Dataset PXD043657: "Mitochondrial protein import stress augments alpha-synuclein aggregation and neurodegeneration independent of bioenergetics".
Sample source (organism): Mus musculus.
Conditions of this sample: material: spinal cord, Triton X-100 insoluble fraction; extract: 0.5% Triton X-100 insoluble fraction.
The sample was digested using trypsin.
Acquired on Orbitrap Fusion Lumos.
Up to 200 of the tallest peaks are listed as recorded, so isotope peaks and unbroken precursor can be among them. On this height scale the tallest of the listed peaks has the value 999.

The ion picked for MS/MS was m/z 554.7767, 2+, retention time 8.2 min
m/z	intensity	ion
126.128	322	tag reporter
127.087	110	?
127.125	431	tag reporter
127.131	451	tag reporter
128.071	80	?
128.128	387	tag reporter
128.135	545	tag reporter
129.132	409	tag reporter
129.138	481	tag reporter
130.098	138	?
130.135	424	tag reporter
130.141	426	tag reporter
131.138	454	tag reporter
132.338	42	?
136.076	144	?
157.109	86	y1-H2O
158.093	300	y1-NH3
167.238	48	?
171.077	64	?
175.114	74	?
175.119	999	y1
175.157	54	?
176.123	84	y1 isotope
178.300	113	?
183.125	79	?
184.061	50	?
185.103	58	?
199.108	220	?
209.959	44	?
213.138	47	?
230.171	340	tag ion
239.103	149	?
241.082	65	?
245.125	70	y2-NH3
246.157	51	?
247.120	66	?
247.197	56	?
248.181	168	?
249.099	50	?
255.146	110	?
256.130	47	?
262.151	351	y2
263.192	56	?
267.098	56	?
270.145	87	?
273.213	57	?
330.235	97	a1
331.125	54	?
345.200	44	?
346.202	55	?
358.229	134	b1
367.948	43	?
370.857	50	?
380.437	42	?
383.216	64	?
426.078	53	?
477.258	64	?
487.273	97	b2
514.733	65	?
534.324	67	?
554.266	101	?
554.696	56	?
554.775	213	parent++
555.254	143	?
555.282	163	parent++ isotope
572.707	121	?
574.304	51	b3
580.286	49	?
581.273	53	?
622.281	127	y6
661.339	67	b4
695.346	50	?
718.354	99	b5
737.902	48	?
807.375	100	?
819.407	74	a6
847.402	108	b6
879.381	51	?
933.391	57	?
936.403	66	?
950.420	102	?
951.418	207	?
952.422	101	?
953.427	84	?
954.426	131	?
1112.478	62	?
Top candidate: (+229.16)-QESSGESR (near certain, 99%)
Elemental formula: C40[13C]4H74N13[15N]O19 | Calculated mass: 1107.5359 Da | Precursor error: +2.6 ppm | Explained intensity: 63% | Bond coverage: 7 of 7 | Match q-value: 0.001 | Taxon: Mus musculus | Observed mass: 1107.539 Da | Order taken from the database: none